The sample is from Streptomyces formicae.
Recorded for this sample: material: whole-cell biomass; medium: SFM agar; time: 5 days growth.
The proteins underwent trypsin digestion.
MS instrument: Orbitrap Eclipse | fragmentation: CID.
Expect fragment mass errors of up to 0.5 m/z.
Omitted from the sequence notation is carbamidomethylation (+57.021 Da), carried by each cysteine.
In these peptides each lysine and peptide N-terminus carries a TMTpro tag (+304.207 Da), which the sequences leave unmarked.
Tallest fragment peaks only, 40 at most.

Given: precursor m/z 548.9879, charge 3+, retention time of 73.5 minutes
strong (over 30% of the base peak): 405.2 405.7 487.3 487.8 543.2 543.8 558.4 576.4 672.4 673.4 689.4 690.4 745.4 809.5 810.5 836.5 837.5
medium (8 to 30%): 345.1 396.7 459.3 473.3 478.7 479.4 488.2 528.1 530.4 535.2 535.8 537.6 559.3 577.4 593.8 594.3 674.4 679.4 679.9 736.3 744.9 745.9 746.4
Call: VTALFHNVNGLR (secure, 99%)
Elemental formula: C68[13C]7H122N20[15N]2O19; Calculated monoisotopic mass: 1643.9432 Da; Mass error: -0.8 ppm; Cleavages seen: 7 of 11; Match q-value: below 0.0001; Protein match: Alpha-N-acetylglucosaminidase (KY5_2214, A0A291Q6K1); Location: 764-775; Observed mass: 1643.942 Da; Stretches of unproven order: V1-A3, N9-G10, L11-R12
Peak annotations: 405.2 (y7++), 459.3 (y4), 487.8 (b6++), 543.2 (prec-H2O+++), 558.4 (y5), 559.3 (y5 iso1), 576.4 (b3), 577.4 (b3 iso1), 593.8 (b8++), 672.4 (y6), 679.4 (b10++), 689.4 (b4), 690.4 (b4 iso1), 809.5 (y7), 810.5 (y7 iso1), 836.5 (b5)